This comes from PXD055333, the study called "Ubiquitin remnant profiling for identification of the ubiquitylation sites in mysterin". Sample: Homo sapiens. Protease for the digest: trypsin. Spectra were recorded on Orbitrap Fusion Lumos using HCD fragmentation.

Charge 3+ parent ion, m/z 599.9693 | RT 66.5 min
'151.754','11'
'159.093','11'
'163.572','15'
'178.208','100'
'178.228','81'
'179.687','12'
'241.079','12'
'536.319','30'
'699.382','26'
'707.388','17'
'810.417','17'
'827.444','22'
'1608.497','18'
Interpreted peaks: 536.32: y4, 699.38: y5, 827.44: y6, 810.42: y6-NH3
Likeliest peptide: HDVK[GG]ETFQYTLFR
Est. probability: 90%
Calculated mass: 1796.8846 Da
Mass error: +0.8 ppm
Intensity explained: 25%
Cleavages seen: 3 of 12
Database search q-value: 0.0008
From protein: Protein arginine N-methyltransferase 9 (PRMT9, Q6P2P2)
Organism: Homo sapiens
Observed mass: 1796.886 Da
Order not fixed by the main ion series: H1-F7, T10-R13